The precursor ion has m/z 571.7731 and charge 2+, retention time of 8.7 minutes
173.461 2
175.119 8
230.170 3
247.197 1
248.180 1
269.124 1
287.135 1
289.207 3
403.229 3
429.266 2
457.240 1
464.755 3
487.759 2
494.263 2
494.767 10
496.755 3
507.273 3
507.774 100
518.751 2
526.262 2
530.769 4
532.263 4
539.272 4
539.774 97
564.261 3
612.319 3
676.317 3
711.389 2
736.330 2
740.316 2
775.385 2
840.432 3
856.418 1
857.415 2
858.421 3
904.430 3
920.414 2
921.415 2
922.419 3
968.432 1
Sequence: (+229.16)-SM(+15.99)M(+15.99)EVER (fairly confident, 90%)
Modifications: a TMT 6/10/11-plex tag on the N-terminus, oxidation on M2 and oxidation on M3
Error: +0.5 ppm
Explained intensity: 42%
Order not fixed by the main ion series: S1-E4, V5-E6
Fragment ions: prec-CH4SO++ = 539.774, y1 = 175.119, b6-CH4SO = 904.430, cleaved tag = 230.170, a1 = 289.207, b4-CH4SO = 676.317, y3 = 403.229, b5-CH4SO = 775.385, b4 = 740.316, y2-NH3 = 287.135, b6 = 968.432

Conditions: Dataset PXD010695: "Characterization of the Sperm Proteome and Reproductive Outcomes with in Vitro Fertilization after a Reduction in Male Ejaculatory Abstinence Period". Sample origin: Homo sapiens. Sample details: material: sperm from semen; clinical group: normal. Enzyme: trypsin. Measured on Orbitrap Fusion (HCD).